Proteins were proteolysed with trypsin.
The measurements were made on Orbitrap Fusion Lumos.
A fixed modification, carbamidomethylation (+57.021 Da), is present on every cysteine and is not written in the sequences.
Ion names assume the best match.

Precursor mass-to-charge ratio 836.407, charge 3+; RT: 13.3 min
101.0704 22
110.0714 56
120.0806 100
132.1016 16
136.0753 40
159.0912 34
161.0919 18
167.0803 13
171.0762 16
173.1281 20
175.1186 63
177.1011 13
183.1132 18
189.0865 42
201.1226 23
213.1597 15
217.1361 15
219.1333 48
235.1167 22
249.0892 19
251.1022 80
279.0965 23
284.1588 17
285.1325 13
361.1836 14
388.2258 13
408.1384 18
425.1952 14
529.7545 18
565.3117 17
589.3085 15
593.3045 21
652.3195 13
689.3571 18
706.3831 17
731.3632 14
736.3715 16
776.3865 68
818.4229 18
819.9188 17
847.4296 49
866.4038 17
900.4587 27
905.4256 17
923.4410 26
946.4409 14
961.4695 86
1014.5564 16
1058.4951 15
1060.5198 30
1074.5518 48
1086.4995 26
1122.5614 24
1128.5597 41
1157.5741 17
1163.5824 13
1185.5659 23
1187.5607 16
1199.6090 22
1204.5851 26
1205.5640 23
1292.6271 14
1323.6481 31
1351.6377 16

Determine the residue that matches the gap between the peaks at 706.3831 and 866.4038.
The distance between the peaks is 160.0207, which fits the residue mass of cysteine (C) with carbamidomethylation, 160.0306.

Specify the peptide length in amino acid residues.
Residue count: 22.

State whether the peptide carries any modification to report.
Yes; oxidation on M12.

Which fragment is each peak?
175.1186 [y1 +R], 361.1836 [y3 +AD], 689.3571 [y6 +SQL], 776.3865 [y7 +S], 847.4296 [y8 +A], 961.4695 [y9 +N], 1074.5518 [y10 +L], 1204.5851 [y21++], 593.3045 [b5], 706.3831 [b6 +L], 866.4038 [b7 +C], 923.4410 [b8 +G], 1086.4995 [b9 +Y], 1185.5659 [b10 +V], 425.1952 [b7-NH3++], 905.4256 [b8-H2O], 565.3117 [a5], 1157.5741 [a10], 101.0704 [Q immonium], 110.0714 [H immonium], 136.0753 [Y immonium]

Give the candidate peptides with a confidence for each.
VDLQHLCGYVTM[+15.9949]LNASSQLADR [confident]

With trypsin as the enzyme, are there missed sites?
No.